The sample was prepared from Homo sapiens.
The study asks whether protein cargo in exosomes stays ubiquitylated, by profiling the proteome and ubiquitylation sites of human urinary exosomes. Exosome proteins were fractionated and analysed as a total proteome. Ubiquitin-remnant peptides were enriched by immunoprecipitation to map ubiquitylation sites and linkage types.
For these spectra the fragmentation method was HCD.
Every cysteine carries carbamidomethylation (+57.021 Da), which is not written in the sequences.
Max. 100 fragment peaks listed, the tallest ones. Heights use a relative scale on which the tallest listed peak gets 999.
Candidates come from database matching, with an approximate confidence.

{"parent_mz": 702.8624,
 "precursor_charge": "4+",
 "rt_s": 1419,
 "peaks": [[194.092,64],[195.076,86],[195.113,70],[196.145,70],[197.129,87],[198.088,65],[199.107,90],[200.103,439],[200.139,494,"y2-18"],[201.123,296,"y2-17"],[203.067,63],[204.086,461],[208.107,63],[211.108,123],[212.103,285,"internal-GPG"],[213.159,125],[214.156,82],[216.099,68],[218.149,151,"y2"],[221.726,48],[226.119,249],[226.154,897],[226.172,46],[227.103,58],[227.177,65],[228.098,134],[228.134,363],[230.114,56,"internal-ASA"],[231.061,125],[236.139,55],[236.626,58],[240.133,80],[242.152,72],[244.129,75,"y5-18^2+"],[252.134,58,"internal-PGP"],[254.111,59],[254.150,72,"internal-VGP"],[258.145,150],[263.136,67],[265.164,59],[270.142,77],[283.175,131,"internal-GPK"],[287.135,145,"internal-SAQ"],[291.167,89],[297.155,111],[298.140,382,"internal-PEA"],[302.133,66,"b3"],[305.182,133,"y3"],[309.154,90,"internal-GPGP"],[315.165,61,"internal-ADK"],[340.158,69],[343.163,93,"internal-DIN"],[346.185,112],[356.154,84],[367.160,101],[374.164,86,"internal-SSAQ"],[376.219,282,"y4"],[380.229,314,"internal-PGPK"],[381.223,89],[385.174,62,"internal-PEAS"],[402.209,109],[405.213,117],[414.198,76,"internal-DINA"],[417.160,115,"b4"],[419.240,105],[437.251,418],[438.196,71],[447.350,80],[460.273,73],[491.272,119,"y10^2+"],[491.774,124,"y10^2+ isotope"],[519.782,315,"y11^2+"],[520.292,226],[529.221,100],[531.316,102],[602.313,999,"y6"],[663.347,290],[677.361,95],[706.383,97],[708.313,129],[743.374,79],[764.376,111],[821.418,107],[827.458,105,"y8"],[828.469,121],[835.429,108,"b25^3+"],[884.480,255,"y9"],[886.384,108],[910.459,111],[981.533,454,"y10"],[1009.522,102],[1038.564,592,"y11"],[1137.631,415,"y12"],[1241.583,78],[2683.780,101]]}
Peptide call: SVDDINADKNISSAQIVGPGPKPEASAK [90%]
Mods: none; Elemental formula: C119H198N34O44; Protein's organism: Homo sapiens; Order not shown by the fragments: S1-D3, I5-I16, P21-K22, P23-E24, A27-K28